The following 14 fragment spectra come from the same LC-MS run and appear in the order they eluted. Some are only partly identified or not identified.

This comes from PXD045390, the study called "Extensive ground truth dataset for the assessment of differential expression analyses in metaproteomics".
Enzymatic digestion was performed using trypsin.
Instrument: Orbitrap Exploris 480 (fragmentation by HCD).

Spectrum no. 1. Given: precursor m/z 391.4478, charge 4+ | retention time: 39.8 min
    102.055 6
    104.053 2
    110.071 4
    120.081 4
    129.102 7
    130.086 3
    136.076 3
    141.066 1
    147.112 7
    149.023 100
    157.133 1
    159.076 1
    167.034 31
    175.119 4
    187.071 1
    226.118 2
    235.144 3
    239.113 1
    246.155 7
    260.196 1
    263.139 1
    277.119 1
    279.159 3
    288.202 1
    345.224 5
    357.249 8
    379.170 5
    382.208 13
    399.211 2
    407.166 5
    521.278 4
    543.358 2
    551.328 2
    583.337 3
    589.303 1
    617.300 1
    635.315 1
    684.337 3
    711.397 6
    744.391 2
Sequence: N[Deamidated]AVHIGHSTGGGEVAR (0.50)
Ions assigned:
    102.055 6 (immonium E)
    104.053 2 (none)
    110.071 4 (immonium H)
    120.081 4 (none)
    129.102 7 (none)
    130.086 3 (none)
    136.076 3 (none)
    141.066 1 (none)
    147.112 7 (none)
    149.023 100 (none)
    157.133 1 (none)
    159.076 1 (a2)
    167.034 31 (none)
    175.119 4 (y1)
    187.071 1 (b2)
    226.118 2 (none)
    235.144 3 (none)
    239.113 1 (none)
    246.155 7 (y2)
    260.196 1 (none)
    263.139 1 (none)
    277.119 1 (none)
    279.159 3 (none)
    288.202 1 (none)
    345.224 5 (y3)
    357.249 8 (none)
    379.170 5 (none)
    382.208 13 (none)
    399.211 2 (none)
    407.166 5 (none)
    521.278 4 (none)
    543.358 2 (none)
    551.328 2 (none)
    583.337 3 (none)
    589.303 1 (none)
    617.300 1 (none)
    635.315 1 (none)
    684.337 3 (none)
    711.397 6 (none)
    744.391 2 (none)

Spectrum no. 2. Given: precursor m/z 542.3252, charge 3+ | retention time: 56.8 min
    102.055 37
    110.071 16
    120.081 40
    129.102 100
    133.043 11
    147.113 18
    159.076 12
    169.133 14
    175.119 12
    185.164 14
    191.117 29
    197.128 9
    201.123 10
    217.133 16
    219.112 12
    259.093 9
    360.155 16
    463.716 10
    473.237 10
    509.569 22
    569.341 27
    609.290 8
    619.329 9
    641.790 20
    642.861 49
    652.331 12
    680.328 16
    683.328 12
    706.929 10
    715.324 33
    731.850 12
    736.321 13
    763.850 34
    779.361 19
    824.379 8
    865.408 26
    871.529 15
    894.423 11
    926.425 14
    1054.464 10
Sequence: VLKPSAASPHLLVHR (0.60)
Ions assigned:
    102.055 37 (none)
    110.071 16 (immonium H)
    120.081 40 (none)
    129.102 100 (none)
    133.043 11 (none)
    147.113 18 (none)
    159.076 12 (none)
    169.133 14 (none)
    175.119 12 (y1)
    185.164 14 (a2)
    191.117 29 (none)
    197.128 9 (none)
    201.123 10 (none)
    217.133 16 (none)
    219.112 12 (none)
    259.093 9 (none)
    360.155 16 (none)
    463.716 10 (none)
    473.237 10 (none)
    509.569 22 (none)
    569.341 27 (none)
    609.290 8 (none)
    619.329 9 (none)
    641.790 20 (none)
    642.861 49 (y12++)
    652.331 12 (none)
    680.328 16 (none)
    683.328 12 (none)
    706.929 10 (none)
    715.324 33 (none)
    731.850 12 (none)
    736.321 13 (none)
    763.850 34 (none)
    779.361 19 (none)
    824.379 8 (none)
    865.408 26 (none)
    871.529 15 (y7)
    894.423 11 (none)
    926.425 14 (none)
    1054.464 10 (none)

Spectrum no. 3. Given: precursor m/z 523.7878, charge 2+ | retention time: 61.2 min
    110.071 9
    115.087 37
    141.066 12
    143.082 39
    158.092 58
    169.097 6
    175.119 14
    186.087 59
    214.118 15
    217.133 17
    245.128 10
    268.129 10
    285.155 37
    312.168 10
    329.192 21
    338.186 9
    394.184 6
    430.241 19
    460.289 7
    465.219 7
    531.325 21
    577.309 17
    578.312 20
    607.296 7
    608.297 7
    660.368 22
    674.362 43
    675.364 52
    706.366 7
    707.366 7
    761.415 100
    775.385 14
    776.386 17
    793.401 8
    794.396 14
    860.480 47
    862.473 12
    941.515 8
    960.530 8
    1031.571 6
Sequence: NAVTEALTAR selected as M+1 (0.60); NAVTEALATR selected as M+1 (0.40)
Different peptides fit this precursor.
Ions assigned for the leading candidate:
    110.071 9 (none)
    115.087 37 (none)
    141.066 12 (none)
    143.082 39 (none)
    158.092 58 (a2)
    169.097 6 (none)
    175.119 14 (y1)
    186.087 59 (b2)
    214.118 15 (none)
    217.133 17 (none)
    245.128 10 (none)
    268.129 10 (b3-NH3)
    285.155 37 (b3)
    312.168 10 (none)
    329.192 21 (y3-H2O)
    338.186 9 (none)
    394.184 6 (none)
    430.241 19 (none)
    460.289 7 (y4)
    465.219 7 (none)
    531.325 21 (y5)
    577.309 17 (none)
    578.312 20 (none)
    607.296 7 (none)
    608.297 7 (none)
    660.368 22 (y6)
    674.362 43 (none)
    675.364 52 (none)
    706.366 7 (none)
    707.366 7 (none)
    761.415 100 (y7)
    775.385 14 (none)
    776.386 17 (none)
    793.401 8 (none)
    794.396 14 (none)
    860.480 47 (y8)
    862.473 12 (none)
    941.515 8 (none)
    960.530 8 (none)
    1031.571 6 (none)

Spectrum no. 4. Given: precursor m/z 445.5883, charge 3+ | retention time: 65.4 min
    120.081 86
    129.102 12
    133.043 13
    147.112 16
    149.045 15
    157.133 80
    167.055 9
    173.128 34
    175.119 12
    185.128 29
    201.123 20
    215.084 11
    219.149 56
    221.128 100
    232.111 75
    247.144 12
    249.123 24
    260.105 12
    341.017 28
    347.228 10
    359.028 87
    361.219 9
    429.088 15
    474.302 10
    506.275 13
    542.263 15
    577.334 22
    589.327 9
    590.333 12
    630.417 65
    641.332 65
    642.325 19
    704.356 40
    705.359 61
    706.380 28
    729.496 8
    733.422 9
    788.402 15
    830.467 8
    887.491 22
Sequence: FVSLGPSTLEKR selected as M+1 (0.85)
Molecular formula: C60H100N16O18 | Calculated monoisotopic mass: 1332.7402 Da | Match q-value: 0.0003
Ions assigned:
    120.081 86 (immonium F)
    129.102 12 (none)
    133.043 13 (none)
    147.112 16 (none)
    149.045 15 (none)
    157.133 80 (none)
    167.055 9 (none)
    173.128 34 (none)
    175.119 12 (y1)
    185.128 29 (none)
    201.123 20 (none)
    215.084 11 (none)
    219.149 56 (a2)
    221.128 100 (none)
    232.111 75 (none)
    247.144 12 (b2)
    249.123 24 (none)
    260.105 12 (none)
    341.017 28 (none)
    347.228 10 (none)
    359.028 87 (none)
    361.219 9 (none)
    429.088 15 (none)
    474.302 10 (none)
    506.275 13 (none)
    542.263 15 (none)
    577.334 22 (none)
    589.327 9 (none)
    590.333 12 (none)
    630.417 65 (none)
    641.332 65 (none)
    642.325 19 (none)
    704.356 40 (none)
    705.359 61 (none)
    706.380 28 (none)
    729.496 8 (none)
    733.422 9 (y6)
    788.402 15 (none)
    830.467 8 (y7)
    887.491 22 (y8)

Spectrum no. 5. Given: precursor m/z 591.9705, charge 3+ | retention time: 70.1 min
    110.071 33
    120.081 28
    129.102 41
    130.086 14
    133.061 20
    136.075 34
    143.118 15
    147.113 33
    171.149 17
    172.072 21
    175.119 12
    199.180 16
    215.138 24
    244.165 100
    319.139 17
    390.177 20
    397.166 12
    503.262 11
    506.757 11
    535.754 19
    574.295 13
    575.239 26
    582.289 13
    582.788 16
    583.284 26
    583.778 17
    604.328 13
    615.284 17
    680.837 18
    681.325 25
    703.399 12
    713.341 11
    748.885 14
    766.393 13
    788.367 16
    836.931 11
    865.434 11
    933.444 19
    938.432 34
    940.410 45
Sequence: NATRVDFEHVADSIAK selected as M+1 (0.90)
Molecular formula: C76H121N23O26 | Calculated monoisotopic mass: 1771.8853 Da | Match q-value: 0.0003
Ions assigned:
    110.071 33 (immonium H)
    120.081 28 (immonium F)
    129.102 41 (y1-H2O)
    130.086 14 (y1-NH3)
    133.061 20 (none)
    136.075 34 (none)
    143.118 15 (none)
    147.113 33 (y1)
    171.149 17 (none)
    172.072 21 (none)
    175.119 12 (none)
    199.180 16 (none)
    215.138 24 (none)
    244.165 100 (none)
    319.139 17 (none)
    390.177 20 (none)
    397.166 12 (none)
    503.262 11 (none)
    506.757 11 (none)
    535.754 19 (b9++)
    574.295 13 (none)
    575.239 26 (none)
    582.289 13 (none)
    582.788 16 (none)
    583.284 26 (none)
    583.778 17 (none)
    604.328 13 (y6)
    615.284 17 (none)
    680.837 18 (none)
    681.325 25 (none)
    703.399 12 (y7)
    713.341 11 (none)
    748.885 14 (none)
    766.393 13 (none)
    788.367 16 (none)
    836.931 11 (none)
    865.434 11 (none)
    933.444 19 (b8)
    938.432 34 (none)
    940.410 45 (none)

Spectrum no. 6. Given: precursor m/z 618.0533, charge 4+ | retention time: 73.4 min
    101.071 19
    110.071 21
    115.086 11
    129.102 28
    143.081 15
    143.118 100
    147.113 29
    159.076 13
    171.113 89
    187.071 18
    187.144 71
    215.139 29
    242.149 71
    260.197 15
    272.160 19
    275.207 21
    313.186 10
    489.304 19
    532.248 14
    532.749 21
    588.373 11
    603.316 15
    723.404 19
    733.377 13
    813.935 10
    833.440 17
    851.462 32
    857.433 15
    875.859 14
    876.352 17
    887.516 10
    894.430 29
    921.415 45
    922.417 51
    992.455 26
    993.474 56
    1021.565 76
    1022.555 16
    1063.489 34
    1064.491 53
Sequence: QDSDATHSPMFHQVEGLVVDKK selected as M+1 (0.90)
Molecular formula: C106H166N30O36S | Calculated monoisotopic mass: 2467.1802 Da | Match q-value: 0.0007
Ions assigned:
    101.071 19 (a1)
    110.071 21 (immonium H)
    115.086 11 (none)
    129.102 28 (y1-H2O)
    143.081 15 (none)
    143.118 100 (none)
    147.113 29 (y1)
    159.076 13 (none)
    171.113 89 (none)
    187.071 18 (none)
    187.144 71 (none)
    215.139 29 (none)
    242.149 71 (none)
    260.197 15 (none)
    272.160 19 (none)
    275.207 21 (y2)
    313.186 10 (none)
    489.304 19 (y4)
    532.248 14 (none)
    532.749 21 (none)
    588.373 11 (y5)
    603.316 15 (none)
    723.404 19 (none)
    733.377 13 (none)
    813.935 10 (y14++)
    833.440 17 (none)
    851.462 32 (none)
    857.433 15 (none)
    875.859 14 (b16-NH3++)
    876.352 17 (none)
    887.516 10 (y8)
    894.430 29 (none)
    921.415 45 (none)
    922.417 51 (none)
    992.455 26 (none)
    993.474 56 (none)
    1021.565 76 (none)
    1022.555 16 (none)
    1063.489 34 (none)
    1064.491 53 (none)

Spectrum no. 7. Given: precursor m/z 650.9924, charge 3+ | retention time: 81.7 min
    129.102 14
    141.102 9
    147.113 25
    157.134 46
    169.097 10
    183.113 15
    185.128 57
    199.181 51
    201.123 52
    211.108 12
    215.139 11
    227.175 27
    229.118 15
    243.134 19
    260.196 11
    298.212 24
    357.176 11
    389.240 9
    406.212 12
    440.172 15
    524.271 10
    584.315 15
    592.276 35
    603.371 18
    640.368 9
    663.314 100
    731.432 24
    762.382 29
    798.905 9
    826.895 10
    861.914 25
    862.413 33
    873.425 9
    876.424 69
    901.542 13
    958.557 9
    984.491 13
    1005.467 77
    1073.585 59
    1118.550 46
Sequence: ADPAN[Deamidated]GVVEIGGVAHGVEMK (0.55)
Ions assigned:
    129.102 14 (y1-H2O)
    141.102 9 (none)
    147.113 25 (y1)
    157.134 46 (none)
    169.097 10 (none)
    183.113 15 (none)
    185.128 57 (none)
    199.181 51 (none)
    201.123 52 (none)
    211.108 12 (none)
    215.139 11 (none)
    227.175 27 (none)
    229.118 15 (none)
    243.134 19 (none)
    260.196 11 (none)
    298.212 24 (none)
    357.176 11 (none)
    389.240 9 (none)
    406.212 12 (none)
    440.172 15 (none)
    524.271 10 (none)
    584.315 15 (none)
    592.276 35 (none)
    603.371 18 (none)
    640.368 9 (none)
    663.314 100 (none)
    731.432 24 (none)
    762.382 29 (none)
    798.905 9 (y16++)
    826.895 10 (none)
    861.914 25 (none)
    862.413 33 (none)
    873.425 9 (none)
    876.424 69 (none)
    901.542 13 (none)
    958.557 9 (none)
    984.491 13 (y10)
    1005.467 77 (none)
    1073.585 59 (none)
    1118.550 46 (none)

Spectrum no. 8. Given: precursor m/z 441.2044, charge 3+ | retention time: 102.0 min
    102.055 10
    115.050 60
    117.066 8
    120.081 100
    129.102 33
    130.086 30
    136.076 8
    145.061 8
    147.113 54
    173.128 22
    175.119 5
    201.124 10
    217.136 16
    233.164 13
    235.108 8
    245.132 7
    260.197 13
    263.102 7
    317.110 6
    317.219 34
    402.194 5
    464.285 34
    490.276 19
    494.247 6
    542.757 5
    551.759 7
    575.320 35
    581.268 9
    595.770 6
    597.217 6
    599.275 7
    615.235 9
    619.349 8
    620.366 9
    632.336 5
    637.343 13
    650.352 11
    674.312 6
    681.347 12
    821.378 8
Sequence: GGSDLAFGEFGLK with an aluminium ion in place of three protons (+23.958 Da); the site is not settled (0.90)
Ions assigned:
    102.055 10 (none)
    115.050 60 (b2)
    117.066 8 (internal GS-CO)
    120.081 100 (immonium F)
    129.102 33 (y1-H2O)
    130.086 30 (y1-NH3)
    136.076 8 (none)
    145.061 8 (internal GS)
    147.113 54 (y1)
    173.128 22 (none)
    175.119 5 (none)
    201.124 10 (none)
    217.136 16 (none)
    233.164 13 (none)
    235.108 8 (none)
    245.132 7 (none)
    260.197 13 (y2)
    263.102 7 (none)
    317.110 6 (b4)
    317.219 34 (y3)
    402.194 5 (none)
    464.285 34 (y4)
    490.276 19 (none)
    494.247 6 (y9-H2O++)
    542.757 5 (none)
    551.759 7 (y10-H2O++)
    575.320 35 (none)
    581.268 9 (none)
    595.770 6 (y11-NH3++)
    597.217 6 (none)
    599.275 7 (y5-H2O)
    615.235 9 (none)
    619.349 8 (none)
    620.366 9 (none)
    632.336 5 (none)
    637.343 13 (none)
    650.352 11 (none)
    674.312 6 (y6)
    681.347 12 (none)
    821.378 8 (y7)

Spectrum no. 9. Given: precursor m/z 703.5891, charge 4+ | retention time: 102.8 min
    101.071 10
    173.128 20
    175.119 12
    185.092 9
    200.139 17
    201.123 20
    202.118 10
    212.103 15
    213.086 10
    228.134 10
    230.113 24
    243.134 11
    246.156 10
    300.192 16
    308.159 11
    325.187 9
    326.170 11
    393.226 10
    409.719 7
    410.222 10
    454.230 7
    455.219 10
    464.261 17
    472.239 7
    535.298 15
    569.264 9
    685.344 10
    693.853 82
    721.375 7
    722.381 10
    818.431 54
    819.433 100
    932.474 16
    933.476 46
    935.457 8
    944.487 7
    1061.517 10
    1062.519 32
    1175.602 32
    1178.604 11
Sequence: unassigned

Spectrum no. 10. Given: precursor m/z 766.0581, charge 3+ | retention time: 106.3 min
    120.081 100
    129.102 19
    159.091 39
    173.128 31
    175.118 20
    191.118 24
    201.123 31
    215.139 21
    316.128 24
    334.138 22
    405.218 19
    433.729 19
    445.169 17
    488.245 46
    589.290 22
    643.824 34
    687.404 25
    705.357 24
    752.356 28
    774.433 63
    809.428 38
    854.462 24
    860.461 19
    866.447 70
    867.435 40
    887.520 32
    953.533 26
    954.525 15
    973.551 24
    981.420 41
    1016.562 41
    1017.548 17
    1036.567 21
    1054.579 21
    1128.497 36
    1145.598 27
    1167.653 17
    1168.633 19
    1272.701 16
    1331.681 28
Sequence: KPIESGELVTLFNDYTPTDR selected as M+1 (0.90)
Molecular formula: C102H159N25O35 | Calculated monoisotopic mass: 2294.1430 Da | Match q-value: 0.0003
Ions assigned:
    120.081 100 (immonium F)
    129.102 19 (none)
    159.091 39 (none)
    173.128 31 (none)
    175.118 20 (y1)
    191.118 24 (none)
    201.123 31 (none)
    215.139 21 (none)
    316.128 24 (none)
    334.138 22 (none)
    405.218 19 (none)
    433.729 19 (none)
    445.169 17 (none)
    488.245 46 (y4)
    589.290 22 (y5)
    643.824 34 (none)
    687.404 25 (none)
    705.357 24 (none)
    752.356 28 (y6)
    774.433 63 (none)
    809.428 38 (none)
    854.462 24 (b8)
    860.461 19 (none)
    866.447 70 (none)
    867.435 40 (none)
    887.520 32 (none)
    953.533 26 (b9)
    954.525 15 (none)
    973.551 24 (none)
    981.420 41 (y8)
    1016.562 41 (none)
    1017.548 17 (none)
    1036.567 21 (b10-H2O)
    1054.579 21 (b10)
    1128.497 36 (y9)
    1145.598 27 (none)
    1167.653 17 (b11)
    1168.633 19 (none)
    1272.701 16 (none)
    1331.681 28 (none)

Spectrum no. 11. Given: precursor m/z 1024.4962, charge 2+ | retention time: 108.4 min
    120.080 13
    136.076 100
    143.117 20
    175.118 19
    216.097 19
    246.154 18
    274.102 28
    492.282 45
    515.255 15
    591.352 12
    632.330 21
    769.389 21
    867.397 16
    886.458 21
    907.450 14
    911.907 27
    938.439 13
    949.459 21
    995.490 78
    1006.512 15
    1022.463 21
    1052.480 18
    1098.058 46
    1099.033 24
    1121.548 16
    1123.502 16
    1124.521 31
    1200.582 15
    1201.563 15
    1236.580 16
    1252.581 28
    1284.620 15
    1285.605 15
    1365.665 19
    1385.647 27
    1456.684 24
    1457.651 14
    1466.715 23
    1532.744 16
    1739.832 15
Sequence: SGEIQFTYVDSNDVPTFK selected as M+1 (0.90)
Molecular formula: C92H135N21O32 | Calculated monoisotopic mass: 2045.9582 Da | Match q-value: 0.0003
Ions assigned:
    120.080 13 (immonium F)
    136.076 100 (immonium Y)
    143.117 20 (none)
    175.118 19 (none)
    216.097 19 (none)
    246.154 18 (none)
    274.102 28 (b3)
    492.282 45 (y4)
    515.255 15 (b5)
    591.352 12 (y5)
    632.330 21 (none)
    769.389 21 (none)
    867.397 16 (none)
    886.458 21 (none)
    907.450 14 (y8)
    911.907 27 (none)
    938.439 13 (none)
    949.459 21 (none)
    995.490 78 (none)
    1006.512 15 (none)
    1022.463 21 (y9)
    1052.480 18 (none)
    1098.058 46 (none)
    1099.033 24 (none)
    1121.548 16 (y10)
    1123.502 16 (b10-NH3)
    1124.521 31 (none)
    1200.582 15 (none)
    1201.563 15 (none)
    1236.580 16 (none)
    1252.581 28 (none)
    1284.620 15 (y11)
    1285.605 15 (none)
    1365.665 19 (none)
    1385.647 27 (y12)
    1456.684 24 (none)
    1457.651 14 (none)
    1466.715 23 (none)
    1532.744 16 (y13)
    1739.832 15 (none)

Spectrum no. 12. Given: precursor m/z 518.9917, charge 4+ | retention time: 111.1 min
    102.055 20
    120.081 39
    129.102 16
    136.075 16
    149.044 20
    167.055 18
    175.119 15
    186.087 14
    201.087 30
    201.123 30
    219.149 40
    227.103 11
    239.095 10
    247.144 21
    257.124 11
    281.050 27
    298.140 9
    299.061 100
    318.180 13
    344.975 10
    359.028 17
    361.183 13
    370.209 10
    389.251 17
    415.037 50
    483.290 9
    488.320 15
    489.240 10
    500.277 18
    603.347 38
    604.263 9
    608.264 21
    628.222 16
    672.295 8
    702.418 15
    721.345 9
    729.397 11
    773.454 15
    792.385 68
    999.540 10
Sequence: DLNNNTIGVEYLVDQGER with an aluminium ion in place of three protons (+23.958 Da); the site is not settled (0.40)
Ions assigned:
    102.055 20 (immonium E)
    120.081 39 (none)
    129.102 16 (none)
    136.075 16 (immonium Y)
    149.044 20 (none)
    167.055 18 (none)
    175.119 15 (y1)
    186.087 14 (none)
    201.087 30 (none)
    201.123 30 (a2)
    219.149 40 (none)
    227.103 11 (none)
    239.095 10 (none)
    247.144 21 (none)
    257.124 11 (none)
    281.050 27 (none)
    298.140 9 (none)
    299.061 100 (none)
    318.180 13 (none)
    344.975 10 (none)
    359.028 17 (none)
    361.183 13 (y3)
    370.209 10 (none)
    389.251 17 (none)
    415.037 50 (none)
    483.290 9 (none)
    488.320 15 (none)
    489.240 10 (y4)
    500.277 18 (none)
    603.347 38 (none)
    604.263 9 (none)
    608.264 21 (none)
    628.222 16 (y5)
    672.295 8 (b6)
    702.418 15 (none)
    721.345 9 (none)
    729.397 11 (none)
    773.454 15 (none)
    792.385 68 (none)
    999.540 10 (none)

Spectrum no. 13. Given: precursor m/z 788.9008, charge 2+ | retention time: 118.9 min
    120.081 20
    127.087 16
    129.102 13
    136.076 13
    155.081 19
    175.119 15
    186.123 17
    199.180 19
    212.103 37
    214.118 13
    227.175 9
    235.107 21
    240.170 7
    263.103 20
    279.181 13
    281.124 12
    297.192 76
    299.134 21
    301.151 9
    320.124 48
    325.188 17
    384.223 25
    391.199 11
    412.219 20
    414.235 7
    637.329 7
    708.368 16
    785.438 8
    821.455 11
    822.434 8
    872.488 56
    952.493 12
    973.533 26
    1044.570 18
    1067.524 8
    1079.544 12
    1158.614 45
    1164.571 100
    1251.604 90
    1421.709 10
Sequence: GPGISPDMIATVFDR selected as M+1 (0.99)
Molecular formula: C69H110N18O22S | Calculated monoisotopic mass: 1574.7763 Da | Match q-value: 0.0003
Ions assigned:
    120.081 20 (immonium F)
    127.087 16 (a2)
    129.102 13 (none)
    136.076 13 (none)
    155.081 19 (b2)
    175.119 15 (y1)
    186.123 17 (none)
    199.180 19 (none)
    212.103 37 (b3)
    214.118 13 (none)
    227.175 9 (none)
    235.107 21 (internal FD-CO)
    240.170 7 (none)
    263.103 20 (internal FD)
    279.181 13 (none)
    281.124 12 (none)
    297.192 76 (a4)
    299.134 21 (none)
    301.151 9 (none)
    320.124 48 (none)
    325.188 17 (b4)
    384.223 25 (a5)
    391.199 11 (none)
    412.219 20 (b5)
    414.235 7 (none)
    637.329 7 (y5)
    708.368 16 (y6)
    785.438 8 (none)
    821.455 11 (y7)
    822.434 8 (none)
    872.488 56 (none)
    952.493 12 (y8)
    973.533 26 (none)
    1044.570 18 (none)
    1067.524 8 (y9)
    1079.544 12 (none)
    1158.614 45 (none)
    1164.571 100 (y10)
    1251.604 90 (y11)
    1421.709 10 (y13)

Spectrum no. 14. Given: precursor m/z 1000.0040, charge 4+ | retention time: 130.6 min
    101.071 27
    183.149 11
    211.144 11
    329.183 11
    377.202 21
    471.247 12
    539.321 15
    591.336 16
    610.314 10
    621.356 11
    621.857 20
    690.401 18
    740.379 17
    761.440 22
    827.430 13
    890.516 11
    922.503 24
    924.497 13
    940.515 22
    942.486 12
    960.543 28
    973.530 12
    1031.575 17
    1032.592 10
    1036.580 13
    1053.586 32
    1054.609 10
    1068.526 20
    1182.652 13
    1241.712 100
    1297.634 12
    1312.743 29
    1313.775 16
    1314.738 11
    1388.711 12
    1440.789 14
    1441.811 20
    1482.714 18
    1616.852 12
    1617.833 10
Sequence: LSQPLNSSLIEDEDDEDALEDLLQAPLAAQAVTITEK selected as M+2 (0.90)
Molecular formula: C171H280N42O67 | Calculated monoisotopic mass: 3993.9794 Da | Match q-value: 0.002
Ions assigned:
    101.071 27 (immonium Q)
    183.149 11 (internal PL-CO)
    211.144 11 (internal PL)
    329.183 11 (b3)
    377.202 21 (y3)
    471.247 12 (internal LIED)
    539.321 15 (b5)
    591.336 16 (y5)
    610.314 10 (none)
    621.356 11 (y12++)
    621.857 20 (y12++ isotope)
    690.401 18 (y6)
    740.379 17 (none)
    761.440 22 (y7)
    827.430 13 (b8)
    890.516 11 (none)
    922.503 24 (b9-H2O)
    924.497 13 (none)
    940.515 22 (b9)
    942.486 12 (none)
    960.543 28 (y9)
    973.530 12 (none)
    1031.575 17 (y10)
    1032.592 10 (none)
    1036.580 13 (b10-NH3)
    1053.586 32 (b10)
    1054.609 10 (none)
    1068.526 20 (none)
    1182.652 13 (b11)
    1241.712 100 (y12)
    1297.634 12 (none)
    1312.743 29 (y13)
    1313.775 16 (none)
    1314.738 11 (none)
    1388.711 12 (none)
    1440.789 14 (y14)
    1441.811 20 (none)
    1482.714 18 (none)
    1616.852 12 (none)
    1617.833 10 (none)